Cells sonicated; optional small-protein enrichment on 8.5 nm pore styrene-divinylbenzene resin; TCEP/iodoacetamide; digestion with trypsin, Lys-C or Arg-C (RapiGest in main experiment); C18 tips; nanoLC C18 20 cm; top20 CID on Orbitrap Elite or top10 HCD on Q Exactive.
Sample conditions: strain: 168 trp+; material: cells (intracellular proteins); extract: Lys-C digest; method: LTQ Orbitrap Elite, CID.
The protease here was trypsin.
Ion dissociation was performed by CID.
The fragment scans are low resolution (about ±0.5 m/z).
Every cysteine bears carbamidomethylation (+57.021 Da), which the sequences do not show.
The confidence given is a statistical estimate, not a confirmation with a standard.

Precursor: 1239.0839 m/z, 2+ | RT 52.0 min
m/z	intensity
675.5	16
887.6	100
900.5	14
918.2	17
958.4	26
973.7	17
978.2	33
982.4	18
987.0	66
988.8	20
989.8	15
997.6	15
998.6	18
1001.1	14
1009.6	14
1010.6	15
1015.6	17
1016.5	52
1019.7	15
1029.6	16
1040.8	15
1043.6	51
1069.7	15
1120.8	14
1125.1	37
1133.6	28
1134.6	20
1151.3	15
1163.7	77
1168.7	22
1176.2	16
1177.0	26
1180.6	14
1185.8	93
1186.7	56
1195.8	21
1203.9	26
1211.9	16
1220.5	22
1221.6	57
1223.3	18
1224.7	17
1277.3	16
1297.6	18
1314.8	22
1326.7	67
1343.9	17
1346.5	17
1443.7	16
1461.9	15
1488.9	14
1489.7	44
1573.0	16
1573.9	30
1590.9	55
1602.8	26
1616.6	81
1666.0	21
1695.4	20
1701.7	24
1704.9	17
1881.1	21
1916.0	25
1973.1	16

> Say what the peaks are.
675.5 is y6, 1016.5 is y9, 1163.7 is y10, 1326.7 is y11, 1489.7 is y12, 1590.9 is y13, 1704.9 is y14, 1916.0 is y16, 1973.1 is y17, 987.0 is y17^2, 1043.6 is y18^2, 1125.1 is y19^2, 1314.8 is b11, 1461.9 is b12, 998.6 is y9-H2O, 978.2 is y17-H2O^2, 1133.6 is b10-H2O, 1297.6 is b11-NH3, 1443.7 is b12-H2O, 887.6 is y8 or b8, 1573.9 is y13-NH3 or b13-NH3

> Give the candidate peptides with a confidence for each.
DLYLGPNNTYYFEPDATNLEK, probability 0.99

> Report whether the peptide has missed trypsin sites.
Count: 0.